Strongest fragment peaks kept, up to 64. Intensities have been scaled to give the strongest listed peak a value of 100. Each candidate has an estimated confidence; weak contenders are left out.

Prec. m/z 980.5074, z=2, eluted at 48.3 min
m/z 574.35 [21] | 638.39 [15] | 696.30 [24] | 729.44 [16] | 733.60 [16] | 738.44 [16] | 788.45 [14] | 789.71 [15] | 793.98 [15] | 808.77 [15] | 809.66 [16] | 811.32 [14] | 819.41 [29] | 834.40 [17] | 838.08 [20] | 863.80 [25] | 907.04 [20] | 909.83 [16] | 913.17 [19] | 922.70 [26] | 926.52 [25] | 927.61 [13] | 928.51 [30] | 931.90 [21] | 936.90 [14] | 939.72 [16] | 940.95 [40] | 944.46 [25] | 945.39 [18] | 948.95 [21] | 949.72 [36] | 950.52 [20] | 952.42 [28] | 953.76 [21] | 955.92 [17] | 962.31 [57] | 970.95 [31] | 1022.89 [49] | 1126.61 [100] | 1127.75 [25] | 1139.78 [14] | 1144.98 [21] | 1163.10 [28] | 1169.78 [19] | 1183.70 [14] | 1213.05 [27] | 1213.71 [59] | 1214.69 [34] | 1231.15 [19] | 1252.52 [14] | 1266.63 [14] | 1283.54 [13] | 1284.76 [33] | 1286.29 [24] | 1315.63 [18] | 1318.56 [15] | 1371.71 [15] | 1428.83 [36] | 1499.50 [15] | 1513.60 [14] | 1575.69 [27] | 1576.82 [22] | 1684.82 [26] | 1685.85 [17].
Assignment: TALVM(+15.99)GSASPQDLVQAVEK (very strong)
Modified residues: oxidation on M5; Elemental formula: C83H142N22O30S; Error: +1.0 ppm; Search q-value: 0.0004; From protein: Copper-exporting P-type ATPase (copA, Q8XD24); Protein positions: 138-156; Protein's organism: Escherichia coli; Residues whose order the peaks leave open: T1-L3, P10-V14, Q15-V17, E18-K19
Assigned peaks: y5 (574.35), b8-H2O (729.44), y15 2+ (788.45), b9 (834.40), y16 2+ (838.08), y10 (1126.61), y10 iso1 (1127.75), y11 (1213.71), y11 iso1 (1214.69), y12-H2O (1266.63), y12 (1284.76), y13 (1371.71), y14 (1428.83), y15 (1575.69), y15 iso1 (1576.82), b17 (1684.82), b17 iso1 (1685.85)

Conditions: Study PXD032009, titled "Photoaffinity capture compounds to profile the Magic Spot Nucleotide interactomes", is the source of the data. The study's record names Escherichia coli and Salmonella enterica subsp. enterica serovar Typhimurium. The digest was prepared with trypsin. Fragments were measured at unit resolution, so match them within 0.5 m/z.